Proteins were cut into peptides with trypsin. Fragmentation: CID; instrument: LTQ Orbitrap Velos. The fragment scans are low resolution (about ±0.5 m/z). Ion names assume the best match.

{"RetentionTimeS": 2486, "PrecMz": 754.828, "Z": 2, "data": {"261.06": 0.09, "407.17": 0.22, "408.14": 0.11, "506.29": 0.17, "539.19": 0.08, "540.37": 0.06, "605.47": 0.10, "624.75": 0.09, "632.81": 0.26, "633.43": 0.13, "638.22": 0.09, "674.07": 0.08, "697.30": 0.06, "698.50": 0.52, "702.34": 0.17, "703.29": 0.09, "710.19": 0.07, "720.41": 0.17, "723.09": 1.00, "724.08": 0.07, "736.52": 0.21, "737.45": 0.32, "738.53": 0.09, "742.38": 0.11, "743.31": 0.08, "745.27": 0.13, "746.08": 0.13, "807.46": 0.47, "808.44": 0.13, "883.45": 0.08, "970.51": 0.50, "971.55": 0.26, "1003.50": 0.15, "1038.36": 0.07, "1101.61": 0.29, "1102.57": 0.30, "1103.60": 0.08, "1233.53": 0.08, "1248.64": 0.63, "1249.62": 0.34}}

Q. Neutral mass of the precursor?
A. 1507.641 Da, found by subtracting 1.00728 from the m/z and multiplying the difference by 2.

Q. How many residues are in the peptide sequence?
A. 12 amino acid residues.

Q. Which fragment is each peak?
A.
ion	m/z
y3 +MEK	407.17
y4 +V	506.29
y5 +V	605.47
y6 +D	720.41
y7 +S	807.46
y8 +Y	970.51
y9 +M	1101.61
y10 +M[+15.9949]	1248.64
y10(2+)	624.75
y11(2+) +M[+15.9949]	698.50
b2 +LM[+15.9949]	261.06
b4 +M[+15.9949]M	539.19
b5 +Y	702.34
b8 +SDV	1003.50
b9 +V	1102.57
b10 +M	1233.53
b5 isotope	703.29
y7 isotope	808.44
y8 isotope	971.55
b9 isotope	1103.60
y10 isotope	1249.62

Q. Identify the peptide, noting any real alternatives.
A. LM[+15.9949]M[+15.9949]MYSDVVMEK 95%

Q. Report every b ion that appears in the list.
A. b2, b4, b5, b8, b9 and b10.

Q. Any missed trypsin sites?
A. Zero missed sites.

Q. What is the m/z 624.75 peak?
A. m/z 624.75 is labelled y10(2+), which refers to the last 10 residues (MMYSDVVMEK), charge 2+.